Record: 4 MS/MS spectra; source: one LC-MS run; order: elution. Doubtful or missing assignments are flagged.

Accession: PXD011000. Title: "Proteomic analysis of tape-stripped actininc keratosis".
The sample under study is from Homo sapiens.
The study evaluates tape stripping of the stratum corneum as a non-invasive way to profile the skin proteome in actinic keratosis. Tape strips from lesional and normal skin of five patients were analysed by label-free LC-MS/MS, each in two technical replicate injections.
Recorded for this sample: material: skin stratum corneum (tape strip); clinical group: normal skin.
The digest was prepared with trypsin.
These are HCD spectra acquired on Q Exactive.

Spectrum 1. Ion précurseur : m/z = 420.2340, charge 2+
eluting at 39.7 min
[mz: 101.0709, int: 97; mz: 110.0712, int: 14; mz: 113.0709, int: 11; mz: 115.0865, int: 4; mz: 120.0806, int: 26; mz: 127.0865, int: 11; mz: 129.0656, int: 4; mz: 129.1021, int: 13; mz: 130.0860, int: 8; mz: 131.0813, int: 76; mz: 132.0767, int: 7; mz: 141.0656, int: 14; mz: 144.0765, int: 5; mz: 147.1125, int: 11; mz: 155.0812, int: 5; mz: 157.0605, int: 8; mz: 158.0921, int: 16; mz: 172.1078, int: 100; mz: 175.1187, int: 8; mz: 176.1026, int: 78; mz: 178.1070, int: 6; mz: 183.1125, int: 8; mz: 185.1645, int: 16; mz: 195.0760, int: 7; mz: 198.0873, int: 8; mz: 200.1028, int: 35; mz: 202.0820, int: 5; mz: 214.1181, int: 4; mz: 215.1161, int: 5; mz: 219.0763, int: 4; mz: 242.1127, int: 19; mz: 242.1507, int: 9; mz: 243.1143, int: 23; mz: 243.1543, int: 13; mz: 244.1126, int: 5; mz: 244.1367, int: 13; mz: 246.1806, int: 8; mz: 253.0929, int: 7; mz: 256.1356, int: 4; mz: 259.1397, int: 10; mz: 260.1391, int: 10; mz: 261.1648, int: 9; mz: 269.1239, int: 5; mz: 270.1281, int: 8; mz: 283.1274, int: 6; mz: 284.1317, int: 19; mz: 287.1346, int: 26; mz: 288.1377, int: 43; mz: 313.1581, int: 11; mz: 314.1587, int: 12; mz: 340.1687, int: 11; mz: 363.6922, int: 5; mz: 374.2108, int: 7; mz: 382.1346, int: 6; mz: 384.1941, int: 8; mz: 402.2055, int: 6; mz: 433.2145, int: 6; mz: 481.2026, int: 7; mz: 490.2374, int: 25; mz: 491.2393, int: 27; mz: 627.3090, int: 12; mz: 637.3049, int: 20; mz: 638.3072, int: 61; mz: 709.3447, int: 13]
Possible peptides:
* IVHDEVK: 55%
Fragment matches:
[mz: 101.0709, int: 97 ?; mz: 110.0712, int: 14 immonium H; mz: 113.0709, int: 11 ?; mz: 115.0865, int: 4 ?; mz: 120.0806, int: 26 ?; mz: 127.0865, int: 11 ?; mz: 129.0656, int: 4 ?; mz: 129.1021, int: 13 y1-H2O; mz: 130.0860, int: 8 y1-NH3; mz: 131.0813, int: 76 ?; mz: 132.0767, int: 7 ?; mz: 141.0656, int: 14 ?; mz: 144.0765, int: 5 ?; mz: 147.1125, int: 11 y1; mz: 155.0812, int: 5 ?; mz: 157.0605, int: 8 ?; mz: 158.0921, int: 16 ?; mz: 172.1078, int: 100 ?; mz: 175.1187, int: 8 ?; mz: 176.1026, int: 78 ?; mz: 178.1070, int: 6 ?; mz: 183.1125, int: 8 ?; mz: 185.1645, int: 16 a2; mz: 195.0760, int: 7 ?; mz: 198.0873, int: 8 ?; mz: 200.1028, int: 35 ?; mz: 202.0820, int: 5 ?; mz: 214.1181, int: 4 ?; mz: 215.1161, int: 5 ?; mz: 219.0763, int: 4 ?; mz: 242.1127, int: 19 ?; mz: 242.1507, int: 9 ?; mz: 243.1143, int: 23 ?; mz: 243.1543, int: 13 ?; mz: 244.1126, int: 5 ?; mz: 244.1367, int: 13 ?; mz: 246.1806, int: 8 y2; mz: 253.0929, int: 7 ?; mz: 256.1356, int: 4 ?; mz: 259.1397, int: 10 ?; mz: 260.1391, int: 10 ?; mz: 261.1648, int: 9 ?; mz: 269.1239, int: 5 ?; mz: 270.1281, int: 8 ?; mz: 283.1274, int: 6 ?; mz: 284.1317, int: 19 ?; mz: 287.1346, int: 26 ?; mz: 288.1377, int: 43 ?; mz: 313.1581, int: 11 ?; mz: 314.1587, int: 12 y5²⁺; mz: 340.1687, int: 11 ?; mz: 363.6922, int: 5 y6²⁺; mz: 374.2108, int: 7 ?; mz: 382.1346, int: 6 ?; mz: 384.1941, int: 8 ?; mz: 402.2055, int: 6 ?; mz: 433.2145, int: 6 ?; mz: 481.2026, int: 7 ?; mz: 490.2374, int: 25 ?; mz: 491.2393, int: 27 ?; mz: 627.3090, int: 12 y5; mz: 637.3049, int: 20 ?; mz: 638.3072, int: 61 ?; mz: 709.3447, int: 13 y6-NH3]

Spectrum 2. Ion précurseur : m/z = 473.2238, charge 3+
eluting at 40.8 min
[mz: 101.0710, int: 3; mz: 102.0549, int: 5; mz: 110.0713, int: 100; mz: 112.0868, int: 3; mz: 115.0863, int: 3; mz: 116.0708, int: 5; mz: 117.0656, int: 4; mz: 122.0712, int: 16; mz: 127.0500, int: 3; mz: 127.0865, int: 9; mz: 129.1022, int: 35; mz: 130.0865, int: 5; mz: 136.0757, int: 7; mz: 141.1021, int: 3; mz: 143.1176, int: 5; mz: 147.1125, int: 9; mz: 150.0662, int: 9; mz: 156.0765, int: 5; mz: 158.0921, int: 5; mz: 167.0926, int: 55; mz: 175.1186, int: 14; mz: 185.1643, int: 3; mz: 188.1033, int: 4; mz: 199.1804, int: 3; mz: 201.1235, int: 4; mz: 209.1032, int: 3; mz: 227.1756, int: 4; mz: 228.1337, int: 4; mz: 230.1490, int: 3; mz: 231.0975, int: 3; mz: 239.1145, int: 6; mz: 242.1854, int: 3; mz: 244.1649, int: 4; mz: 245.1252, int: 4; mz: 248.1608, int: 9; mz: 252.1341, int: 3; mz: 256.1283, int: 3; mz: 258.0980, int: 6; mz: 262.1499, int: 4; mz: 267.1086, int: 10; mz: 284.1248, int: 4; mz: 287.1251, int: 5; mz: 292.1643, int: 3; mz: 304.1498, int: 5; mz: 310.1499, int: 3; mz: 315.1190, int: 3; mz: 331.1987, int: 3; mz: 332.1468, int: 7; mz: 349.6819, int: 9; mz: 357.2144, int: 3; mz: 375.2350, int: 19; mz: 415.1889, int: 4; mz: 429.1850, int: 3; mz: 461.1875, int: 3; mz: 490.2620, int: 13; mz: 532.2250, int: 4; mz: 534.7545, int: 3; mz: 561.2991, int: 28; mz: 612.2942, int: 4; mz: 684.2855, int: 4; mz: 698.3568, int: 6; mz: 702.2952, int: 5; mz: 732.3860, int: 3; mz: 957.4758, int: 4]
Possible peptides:
* [+57.0215]-HHEASTHADISR: 65%
* H[+57.0215]HEASTHADISR: 20%
* HH[+57.0215]EASTHADISR: 5%
Fragment matches (first sequence):
[mz: 101.0710, int: 3 ?; mz: 102.0549, int: 5 immonium E; mz: 110.0713, int: 100 immonium H; mz: 112.0868, int: 3 immonium R-NH3; mz: 115.0863, int: 3 ?; mz: 116.0708, int: 5 ?; mz: 117.0656, int: 4 ?; mz: 122.0712, int: 16 ?; mz: 127.0500, int: 3 ?; mz: 127.0865, int: 9 ?; mz: 129.1022, int: 35 ?; mz: 130.0865, int: 5 ?; mz: 136.0757, int: 7 ?; mz: 141.1021, int: 3 ?; mz: 143.1176, int: 5 ?; mz: 147.1125, int: 9 ?; mz: 150.0662, int: 9 ?; mz: 156.0765, int: 5 ?; mz: 158.0921, int: 5 y1-NH3; mz: 167.0926, int: 55 a1; mz: 175.1186, int: 14 y1; mz: 185.1643, int: 3 ?; mz: 188.1033, int: 4 ?; mz: 199.1804, int: 3 ?; mz: 201.1235, int: 4 internal-IS; mz: 209.1032, int: 3 internal-HA; mz: 227.1756, int: 4 ?; mz: 228.1337, int: 4 ?; mz: 230.1490, int: 3 ?; mz: 231.0975, int: 3 b3²⁺; mz: 239.1145, int: 6 internal-TH; mz: 242.1854, int: 3 ?; mz: 244.1649, int: 4 ?; mz: 245.1252, int: 4 y2-NH3; mz: 248.1608, int: 9 ?; mz: 252.1341, int: 3 ?; mz: 256.1283, int: 3 ?; mz: 258.0980, int: 6 ?; mz: 262.1499, int: 4 y2; mz: 267.1086, int: 10 internal-HE; mz: 284.1248, int: 4 ?; mz: 287.1251, int: 5 ?; mz: 292.1643, int: 3 ?; mz: 304.1498, int: 5 a2; mz: 310.1499, int: 3 internal-THA; mz: 315.1190, int: 3 ?; mz: 331.1987, int: 3 ?; mz: 332.1468, int: 7 b2; mz: 349.6819, int: 9 y6²⁺; mz: 357.2144, int: 3 ?; mz: 375.2350, int: 19 y3; mz: 415.1889, int: 4 ?; mz: 429.1850, int: 3 b7²⁺; mz: 461.1875, int: 3 b3; mz: 490.2620, int: 13 y4; mz: 532.2250, int: 4 b4; mz: 534.7545, int: 3 y10-H2O²⁺; mz: 561.2991, int: 28 y5; mz: 612.2942, int: 4 y11²⁺; mz: 684.2855, int: 4 ?; mz: 698.3568, int: 6 y6; mz: 702.2952, int: 5 b6-H2O; mz: 732.3860, int: 3 ?; mz: 957.4758, int: 4 y9]

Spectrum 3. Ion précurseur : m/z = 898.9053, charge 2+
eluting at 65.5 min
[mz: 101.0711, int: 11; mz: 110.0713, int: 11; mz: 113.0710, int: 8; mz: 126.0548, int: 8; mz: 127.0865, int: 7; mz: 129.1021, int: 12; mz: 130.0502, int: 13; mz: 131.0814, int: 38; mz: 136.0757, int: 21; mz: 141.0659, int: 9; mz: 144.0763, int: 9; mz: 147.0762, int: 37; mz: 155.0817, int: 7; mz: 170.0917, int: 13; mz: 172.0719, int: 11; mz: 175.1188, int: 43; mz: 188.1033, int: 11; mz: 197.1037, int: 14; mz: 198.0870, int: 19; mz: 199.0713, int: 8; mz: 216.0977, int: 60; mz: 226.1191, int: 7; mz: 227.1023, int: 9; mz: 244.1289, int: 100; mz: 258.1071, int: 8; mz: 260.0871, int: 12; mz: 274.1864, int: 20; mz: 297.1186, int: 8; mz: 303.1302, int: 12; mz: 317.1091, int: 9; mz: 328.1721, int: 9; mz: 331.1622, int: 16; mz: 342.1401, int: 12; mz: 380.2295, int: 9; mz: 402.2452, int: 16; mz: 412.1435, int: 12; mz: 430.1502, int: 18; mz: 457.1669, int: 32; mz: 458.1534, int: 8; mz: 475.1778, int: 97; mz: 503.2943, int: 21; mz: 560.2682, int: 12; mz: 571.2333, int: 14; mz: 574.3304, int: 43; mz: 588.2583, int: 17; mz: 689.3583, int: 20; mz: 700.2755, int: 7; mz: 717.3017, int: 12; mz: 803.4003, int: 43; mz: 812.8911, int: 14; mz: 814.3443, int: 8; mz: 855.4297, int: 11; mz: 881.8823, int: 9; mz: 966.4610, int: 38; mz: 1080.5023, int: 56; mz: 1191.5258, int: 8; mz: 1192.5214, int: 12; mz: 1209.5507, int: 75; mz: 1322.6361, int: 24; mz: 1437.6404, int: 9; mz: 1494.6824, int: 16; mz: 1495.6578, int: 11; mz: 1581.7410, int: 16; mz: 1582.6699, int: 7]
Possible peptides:
* [+57.0215]-TGSGDIENYNDATQVR: 55%
Fragment matches:
[mz: 101.0711, int: 11 immonium Q; mz: 110.0713, int: 11 ?; mz: 113.0710, int: 8 ?; mz: 126.0548, int: 8 ?; mz: 127.0865, int: 7 ?; mz: 129.1021, int: 12 ?; mz: 130.0502, int: 13 ?; mz: 131.0814, int: 38 a1; mz: 136.0757, int: 21 immonium Y; mz: 141.0659, int: 9 ?; mz: 144.0763, int: 9 ?; mz: 147.0762, int: 37 ?; mz: 155.0817, int: 7 ?; mz: 170.0917, int: 13 ?; mz: 172.0719, int: 11 ?; mz: 175.1188, int: 43 y1; mz: 188.1033, int: 11 a2; mz: 197.1037, int: 14 ?; mz: 198.0870, int: 19 b2-H2O; mz: 199.0713, int: 8 ?; mz: 216.0977, int: 60 b2; mz: 226.1191, int: 7 ?; mz: 227.1023, int: 9 ?; mz: 244.1289, int: 100 ?; mz: 258.1071, int: 8 ?; mz: 260.0871, int: 12 internal-SGD; mz: 274.1864, int: 20 y2; mz: 297.1186, int: 8 ?; mz: 303.1302, int: 12 b3; mz: 317.1091, int: 9 internal-GSGD; mz: 328.1721, int: 9 ?; mz: 331.1622, int: 16 ?; mz: 342.1401, int: 12 b4-H2O; mz: 380.2295, int: 9 ?; mz: 402.2452, int: 16 y3; mz: 412.1435, int: 12 ?; mz: 430.1502, int: 18 ?; mz: 457.1669, int: 32 b5-H2O; mz: 458.1534, int: 8 ?; mz: 475.1778, int: 97 b5; mz: 503.2943, int: 21 y4; mz: 560.2682, int: 12 a6; mz: 571.2333, int: 14 ?; mz: 574.3304, int: 43 y5; mz: 588.2583, int: 17 b6; mz: 689.3583, int: 20 y6; mz: 700.2755, int: 7 ?; mz: 717.3017, int: 12 b7; mz: 803.4003, int: 43 y7; mz: 812.8911, int: 14 ?; mz: 814.3443, int: 8 ?; mz: 855.4297, int: 11 ?; mz: 881.8823, int: 9 ?; mz: 966.4610, int: 38 y8; mz: 1080.5023, int: 56 y9; mz: 1191.5258, int: 8 y10-H2O; mz: 1192.5214, int: 12 y10-NH3; mz: 1209.5507, int: 75 y10; mz: 1322.6361, int: 24 y11; mz: 1437.6404, int: 9 ?; mz: 1494.6824, int: 16 y13; mz: 1495.6578, int: 11 ?; mz: 1581.7410, int: 16 ?; mz: 1582.6699, int: 7 ?]

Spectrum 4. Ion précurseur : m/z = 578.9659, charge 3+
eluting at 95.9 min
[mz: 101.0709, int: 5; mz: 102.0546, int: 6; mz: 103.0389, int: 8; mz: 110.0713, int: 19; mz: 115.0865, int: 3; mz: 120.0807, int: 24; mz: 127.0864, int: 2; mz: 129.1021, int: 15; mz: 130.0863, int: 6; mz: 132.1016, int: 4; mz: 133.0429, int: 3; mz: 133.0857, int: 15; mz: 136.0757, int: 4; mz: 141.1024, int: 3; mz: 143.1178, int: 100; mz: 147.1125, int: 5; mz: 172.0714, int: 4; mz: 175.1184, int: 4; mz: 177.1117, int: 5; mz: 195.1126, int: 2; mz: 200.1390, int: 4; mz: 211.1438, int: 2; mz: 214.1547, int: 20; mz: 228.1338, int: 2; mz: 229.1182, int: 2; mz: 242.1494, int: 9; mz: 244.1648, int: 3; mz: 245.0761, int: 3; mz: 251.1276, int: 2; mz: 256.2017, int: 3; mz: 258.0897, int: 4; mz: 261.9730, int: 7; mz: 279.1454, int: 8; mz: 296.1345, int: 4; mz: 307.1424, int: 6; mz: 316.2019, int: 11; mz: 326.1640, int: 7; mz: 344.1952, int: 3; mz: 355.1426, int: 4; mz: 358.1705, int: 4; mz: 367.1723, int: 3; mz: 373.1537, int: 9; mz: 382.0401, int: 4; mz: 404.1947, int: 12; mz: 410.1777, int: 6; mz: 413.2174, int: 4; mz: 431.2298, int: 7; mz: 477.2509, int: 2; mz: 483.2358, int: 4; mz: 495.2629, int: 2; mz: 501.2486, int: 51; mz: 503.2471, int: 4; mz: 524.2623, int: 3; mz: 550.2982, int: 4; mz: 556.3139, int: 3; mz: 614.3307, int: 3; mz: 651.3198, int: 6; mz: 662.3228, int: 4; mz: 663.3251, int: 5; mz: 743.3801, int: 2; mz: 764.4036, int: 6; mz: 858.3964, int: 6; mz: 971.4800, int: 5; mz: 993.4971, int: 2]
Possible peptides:
* [+57.0215]-IATGHNIIDELPPC[+57.0215]K: 75%
Fragment matches:
[mz: 101.0709, int: 5 ?; mz: 102.0546, int: 6 immonium E; mz: 103.0389, int: 8 ?; mz: 110.0713, int: 19 immonium H; mz: 115.0865, int: 3 ?; mz: 120.0807, int: 24 ?; mz: 127.0864, int: 2 ?; mz: 129.1021, int: 15 y1-H2O; mz: 130.0863, int: 6 y1-NH3; mz: 132.1016, int: 4 ?; mz: 133.0429, int: 3 immonium C(cam); mz: 133.0857, int: 15 ?; mz: 136.0757, int: 4 ?; mz: 141.1024, int: 3 ?; mz: 143.1178, int: 100 a1; mz: 147.1125, int: 5 y1; mz: 172.0714, int: 4 ?; mz: 175.1184, int: 4 ?; mz: 177.1117, int: 5 ?; mz: 195.1126, int: 2 internal-PP; mz: 200.1390, int: 4 internal-NI-CO; mz: 211.1438, int: 2 internal-LP; mz: 214.1547, int: 20 a2; mz: 228.1338, int: 2 internal-NI; mz: 229.1182, int: 2 internal-ID; mz: 242.1494, int: 9 b2; mz: 244.1648, int: 3 ?; mz: 245.0761, int: 3 internal-DE; mz: 251.1276, int: 2 y4²⁺; mz: 256.2017, int: 3 ?; mz: 258.0897, int: 4 internal-PC[+57.0215]; mz: 261.9730, int: 7 ?; mz: 279.1454, int: 8 ?; mz: 296.1345, int: 4 internal-TGH; mz: 307.1424, int: 6 y2; mz: 316.2019, int: 11 ?; mz: 326.1640, int: 7 b6²⁺; mz: 344.1952, int: 3 ?; mz: 355.1426, int: 4 internal-PPC[+57.0215]; mz: 358.1705, int: 4 ?; mz: 367.1723, int: 3 internal-ATGH; mz: 373.1537, int: 9 ?; mz: 382.0401, int: 4 ?; mz: 404.1947, int: 12 y3; mz: 410.1777, int: 6 internal-TGHN; mz: 413.2174, int: 4 ?; mz: 431.2298, int: 7 ?; mz: 477.2509, int: 2 ?; mz: 483.2358, int: 4 y4-H2O; mz: 495.2629, int: 2 ?; mz: 501.2486, int: 51 y4; mz: 503.2471, int: 4 ?; mz: 524.2623, int: 3 ?; mz: 550.2982, int: 4 ?; mz: 556.3139, int: 3 ?; mz: 614.3307, int: 3 y5; mz: 651.3198, int: 6 b6; mz: 662.3228, int: 4 ?; mz: 663.3251, int: 5 ?; mz: 743.3801, int: 2 y6; mz: 764.4036, int: 6 b7; mz: 858.3964, int: 6 y7; mz: 971.4800, int: 5 y8; mz: 993.4971, int: 2 ?]